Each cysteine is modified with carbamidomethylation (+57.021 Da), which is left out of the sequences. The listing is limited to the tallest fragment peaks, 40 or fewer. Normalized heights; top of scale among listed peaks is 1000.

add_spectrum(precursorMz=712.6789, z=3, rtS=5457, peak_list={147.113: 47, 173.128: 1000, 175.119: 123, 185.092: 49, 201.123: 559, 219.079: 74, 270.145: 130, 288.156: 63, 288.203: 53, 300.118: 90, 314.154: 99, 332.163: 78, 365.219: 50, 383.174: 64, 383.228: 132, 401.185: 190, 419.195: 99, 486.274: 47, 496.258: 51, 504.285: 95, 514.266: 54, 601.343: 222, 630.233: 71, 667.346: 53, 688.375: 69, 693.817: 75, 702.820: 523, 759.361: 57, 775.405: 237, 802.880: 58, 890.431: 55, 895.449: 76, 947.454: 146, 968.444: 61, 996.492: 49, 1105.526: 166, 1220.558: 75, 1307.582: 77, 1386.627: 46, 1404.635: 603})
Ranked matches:
  TVMSLSLPSDGTGDSSPGSGKR: 99%
Mods: none
Chemical formula: C86H146N26O35S
Share of listed intensity explained: 88%
Protein: G protein-regulated inducer of neurite outgrowth 3 (Gprin3, Q8BWS5)
Protein positions: 590-611
Taxon: Mus musculus
Precursor neutral mass: 2135.015 Da
Fragment ions: [(173.128, "a(2)"), (1404.635, "y(15)"), (201.123, "b(2)"), (702.820, "y(15)²⁺"), (775.405, "y(8)"), (601.343, "y(6)"), (401.185, "b(4)-H2O"), (1105.526, "y(12)"), (947.454, "y(10)"), (270.145, "int. SLS-H2O"), (175.119, "y(1)"), (314.154, "b(3)-H2O"), (419.195, "b(4)"), (504.285, "y(5)"), (300.118, "int. PSD"), (332.163, "b(3)"), (1307.582, "y(14)"), (693.817, "y(15)-H2O²⁺"), (1220.558, "y(13)"), (219.079, "int. MS"), (688.375, "y(7)"), (288.156, "int. SLS"), (802.880, "y(17)²⁺"), (759.361, "y(16)²⁺"), (890.431, "y(9)"), (514.266, "b(5)-H2O"), (185.092, "int. PS"), (486.274, "y(5)-H2O"), (1386.627, "y(15)-H2O")]

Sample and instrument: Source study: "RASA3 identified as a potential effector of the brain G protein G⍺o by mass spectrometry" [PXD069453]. This sample is of Mus musculus origin. The sample: material: whole brain lysate immunoprecipitate; treatment: anti-Gαo IP, GDP; dose: 100 µM nucleotide; extract: gel plug in-gel tryptic digest. Protease used: trypsin. Note that the data were acquired on Q Exactive Plus with HCD fragmentation.